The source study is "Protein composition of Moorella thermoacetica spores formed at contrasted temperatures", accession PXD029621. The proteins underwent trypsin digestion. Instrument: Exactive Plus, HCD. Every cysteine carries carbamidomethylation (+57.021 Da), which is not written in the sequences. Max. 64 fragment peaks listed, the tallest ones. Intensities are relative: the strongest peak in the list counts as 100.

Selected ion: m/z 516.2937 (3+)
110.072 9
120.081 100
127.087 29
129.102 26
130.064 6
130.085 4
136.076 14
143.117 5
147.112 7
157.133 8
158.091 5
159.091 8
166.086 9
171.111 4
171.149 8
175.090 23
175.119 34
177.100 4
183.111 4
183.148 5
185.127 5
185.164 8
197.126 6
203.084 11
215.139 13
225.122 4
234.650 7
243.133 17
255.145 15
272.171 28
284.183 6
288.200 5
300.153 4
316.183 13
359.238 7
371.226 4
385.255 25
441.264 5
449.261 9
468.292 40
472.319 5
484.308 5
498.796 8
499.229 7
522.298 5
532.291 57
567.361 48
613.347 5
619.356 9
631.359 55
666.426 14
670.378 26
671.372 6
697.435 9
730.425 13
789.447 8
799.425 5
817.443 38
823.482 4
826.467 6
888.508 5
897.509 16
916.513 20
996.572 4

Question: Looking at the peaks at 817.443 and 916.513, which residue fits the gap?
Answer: For a gap of 99.070, the match is valine (V), with residue mass 99.068.

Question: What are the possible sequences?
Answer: KLELEGFVVM[Oxidation]IPR
P(correct): 0.99

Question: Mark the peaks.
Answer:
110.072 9 unknown
120.081 100 imm(F)
127.087 29 unknown
129.102 26 unknown
130.064 6 unknown
130.085 4 unknown
136.076 14 unknown
143.117 5 unknown
147.112 7 unknown
157.133 8 unknown
158.091 5 y_1-NH3
159.091 8 unknown
166.086 9 unknown
171.111 4 unknown
171.149 8 unknown
175.090 23 unknown
175.119 34 y_1
177.100 4 unknown
183.111 4 unknown
183.148 5 unknown
185.127 5 unknown
185.164 8 unknown
197.126 6 unknown
203.084 11 unknown
215.139 13 int LE-CO
225.122 4 int LE-H2O
234.650 7 unknown
243.133 17 int LE
255.145 15 y_2-NH3
272.171 28 y_2
284.183 6 y_5-CH4SO++
288.200 5 unknown
300.153 4 int LEG
316.183 13 y_5++
359.238 7 unknown
371.226 4 b_3
385.255 25 y_3
441.264 5 unknown
449.261 9 unknown
468.292 40 y_4-CH4SO
472.319 5 unknown
484.308 5 b_4
498.796 8 unknown
499.229 7 unknown
522.298 5 unknown
532.291 57 y_4
567.361 48 y_5-CH4SO
613.347 5 unknown
619.356 9 unknown
631.359 55 y_5
666.426 14 y_6-CH4SO
670.378 26 b_6
671.372 6 unknown
697.435 9 unknown
730.425 13 y_6
789.447 8 a_7
799.425 5 unknown
817.443 38 b_7
823.482 4 unknown
826.467 6 unknown
888.508 5 unknown
897.509 16 unknown
916.513 20 b_8
996.572 4 unknown

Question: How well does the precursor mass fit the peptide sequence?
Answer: Theoretical m/z = 516.2936, thus error = +0.2 ppm.

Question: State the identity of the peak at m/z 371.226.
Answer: The peak at m/z 371.226 is b_3: the first 3 residues (KLE), charge 1+.

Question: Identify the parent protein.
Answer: Transcriptional regulator, GntR family (Moth_0073, Q2RMC7), residues 60 to 72; it is shared, with other genes numbering 1.